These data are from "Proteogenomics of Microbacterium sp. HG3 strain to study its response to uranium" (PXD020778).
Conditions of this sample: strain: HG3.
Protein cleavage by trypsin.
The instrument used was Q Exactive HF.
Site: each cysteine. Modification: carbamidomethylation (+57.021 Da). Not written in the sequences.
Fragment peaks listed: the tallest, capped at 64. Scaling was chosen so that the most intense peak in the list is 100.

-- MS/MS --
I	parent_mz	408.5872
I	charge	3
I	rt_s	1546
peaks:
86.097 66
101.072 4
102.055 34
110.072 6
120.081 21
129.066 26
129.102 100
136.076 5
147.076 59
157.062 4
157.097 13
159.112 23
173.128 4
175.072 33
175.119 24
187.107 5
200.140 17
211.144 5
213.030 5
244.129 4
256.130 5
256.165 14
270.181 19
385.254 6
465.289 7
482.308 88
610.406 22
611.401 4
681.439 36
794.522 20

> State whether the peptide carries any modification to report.
No.

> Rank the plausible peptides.
SSVGVIAKPPIR
Match confidence: 99%

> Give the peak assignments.
imm L/I (86.097); int VG-CO (129.102); a2 (147.076); b2-H2O (157.062); int VG (157.097); int SV-CO (159.112); b2 (175.072); y1 (175.119); int SV (187.107); int AK (200.140); int PI (211.144); int SVG (244.129); b3-H2O (256.130); int VGV (256.165); int GVI (270.181); y3 (385.254); y4 (482.308); y5 (610.406); y6 (681.439); y7 (794.522)

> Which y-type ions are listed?
y1, y3, y4, y5, y6 and y7.

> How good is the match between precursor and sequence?
m/z calculated: 408.5872. Resulting error: 0.0 ppm.